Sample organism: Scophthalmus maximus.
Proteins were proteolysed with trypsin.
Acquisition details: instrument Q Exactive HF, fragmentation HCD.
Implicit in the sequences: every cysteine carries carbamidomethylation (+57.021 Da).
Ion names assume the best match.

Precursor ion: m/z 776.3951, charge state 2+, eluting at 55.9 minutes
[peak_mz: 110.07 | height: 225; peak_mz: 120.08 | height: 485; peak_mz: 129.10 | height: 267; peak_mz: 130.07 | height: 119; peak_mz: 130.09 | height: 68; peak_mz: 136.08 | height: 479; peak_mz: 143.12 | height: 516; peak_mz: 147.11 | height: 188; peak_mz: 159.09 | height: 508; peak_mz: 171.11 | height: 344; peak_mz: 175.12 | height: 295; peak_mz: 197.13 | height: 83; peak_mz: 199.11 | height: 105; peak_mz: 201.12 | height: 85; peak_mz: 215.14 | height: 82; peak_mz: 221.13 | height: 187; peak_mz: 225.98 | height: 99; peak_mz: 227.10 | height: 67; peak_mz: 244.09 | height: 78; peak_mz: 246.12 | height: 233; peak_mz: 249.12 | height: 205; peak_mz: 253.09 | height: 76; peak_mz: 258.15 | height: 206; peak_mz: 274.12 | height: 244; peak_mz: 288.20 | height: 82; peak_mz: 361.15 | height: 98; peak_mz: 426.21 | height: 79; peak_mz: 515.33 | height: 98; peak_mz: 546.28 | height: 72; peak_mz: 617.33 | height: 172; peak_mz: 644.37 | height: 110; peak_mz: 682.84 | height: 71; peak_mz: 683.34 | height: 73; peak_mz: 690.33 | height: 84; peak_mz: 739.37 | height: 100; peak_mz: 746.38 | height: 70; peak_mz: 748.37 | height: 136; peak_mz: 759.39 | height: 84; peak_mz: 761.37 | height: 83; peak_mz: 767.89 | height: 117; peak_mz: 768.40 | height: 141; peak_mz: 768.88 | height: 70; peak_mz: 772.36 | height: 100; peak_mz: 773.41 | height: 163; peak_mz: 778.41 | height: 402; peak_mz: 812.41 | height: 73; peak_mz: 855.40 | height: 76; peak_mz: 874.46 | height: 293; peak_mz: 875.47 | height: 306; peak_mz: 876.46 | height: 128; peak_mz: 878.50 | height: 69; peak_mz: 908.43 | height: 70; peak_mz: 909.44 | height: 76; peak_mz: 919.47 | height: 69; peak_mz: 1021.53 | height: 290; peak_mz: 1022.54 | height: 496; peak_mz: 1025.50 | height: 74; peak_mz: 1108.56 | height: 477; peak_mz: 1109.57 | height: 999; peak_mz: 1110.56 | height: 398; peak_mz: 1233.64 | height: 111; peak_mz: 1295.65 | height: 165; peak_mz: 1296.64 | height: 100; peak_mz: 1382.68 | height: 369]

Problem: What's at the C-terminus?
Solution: Arginine (R).

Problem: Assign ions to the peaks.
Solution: y1 (175.12), y2 (288.20), y4 (515.33), y5 (644.37), y6 (773.41), y7 (874.46), y8 (1021.53), y9 (1108.56), b2 (171.11), b3 (258.15), y9-NH3 2+ (546.28), b4-H2O (426.21), a2 (143.12), prec-NH3 2+ (767.89), F immonium (120.08), W immonium (159.09), y7 M+1 (875.47)

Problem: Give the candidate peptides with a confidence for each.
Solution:
1. AVSWSFTEENIIR (0.99)